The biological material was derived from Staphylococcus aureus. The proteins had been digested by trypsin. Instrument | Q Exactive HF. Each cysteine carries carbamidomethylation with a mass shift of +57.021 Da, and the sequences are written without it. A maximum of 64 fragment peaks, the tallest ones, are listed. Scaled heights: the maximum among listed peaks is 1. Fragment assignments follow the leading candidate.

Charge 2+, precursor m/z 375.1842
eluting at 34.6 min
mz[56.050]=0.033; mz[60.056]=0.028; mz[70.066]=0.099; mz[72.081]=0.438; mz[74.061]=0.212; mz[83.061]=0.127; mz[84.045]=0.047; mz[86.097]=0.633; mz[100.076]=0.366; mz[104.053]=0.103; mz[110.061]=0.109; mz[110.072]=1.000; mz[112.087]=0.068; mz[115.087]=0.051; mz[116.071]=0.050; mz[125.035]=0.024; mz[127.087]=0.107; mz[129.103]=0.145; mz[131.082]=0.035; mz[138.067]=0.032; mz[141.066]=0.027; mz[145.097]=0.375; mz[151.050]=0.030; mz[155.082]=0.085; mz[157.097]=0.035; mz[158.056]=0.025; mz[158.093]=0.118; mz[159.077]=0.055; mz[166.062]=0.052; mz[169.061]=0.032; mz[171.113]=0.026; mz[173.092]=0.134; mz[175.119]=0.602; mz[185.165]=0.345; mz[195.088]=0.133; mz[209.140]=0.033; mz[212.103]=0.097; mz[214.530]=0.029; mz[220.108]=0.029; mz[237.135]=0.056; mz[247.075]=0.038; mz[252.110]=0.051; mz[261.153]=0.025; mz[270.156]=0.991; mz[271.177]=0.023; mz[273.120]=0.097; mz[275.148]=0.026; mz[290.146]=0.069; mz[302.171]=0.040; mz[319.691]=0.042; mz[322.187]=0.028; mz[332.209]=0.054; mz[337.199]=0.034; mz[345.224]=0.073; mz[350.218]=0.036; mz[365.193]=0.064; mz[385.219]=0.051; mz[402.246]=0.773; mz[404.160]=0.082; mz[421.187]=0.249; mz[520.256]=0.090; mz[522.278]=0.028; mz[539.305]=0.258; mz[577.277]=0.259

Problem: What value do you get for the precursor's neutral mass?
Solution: That works out to 748.354 Da: (m/z − 1.00728) × 2.

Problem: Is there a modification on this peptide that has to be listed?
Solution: None to report.

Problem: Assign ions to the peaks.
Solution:
immonium V: 72.081
immonium T: 74.061
immonium M: 104.053
immonium R-NH3: 112.087
a2+: 145.097
b2-H2O+: 155.082
y1-NH3+: 158.093
b2+: 173.092
y1+: 175.119
b3-H2O+: 212.103
y2-NH3+: 273.120
y2+: 290.146
y3-NH3+: 404.160
y3+: 421.187
y4+: 520.256
y5+: 577.277

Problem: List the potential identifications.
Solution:
1. ATGVMDR (confident, 99%)

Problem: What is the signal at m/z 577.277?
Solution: m/z 577.277 corresponds to y5+, i.e. the last 5 residues (GVMDR), charge 1+.

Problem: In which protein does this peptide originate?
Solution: ATP synthase subunit alpha (atpA, P63675), residues 133 to 139.

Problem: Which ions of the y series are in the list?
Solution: y1, y2, y3, y4 and y5.

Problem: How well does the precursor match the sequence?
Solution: m/z (calc) = 375.1842; error = +0.1 ppm.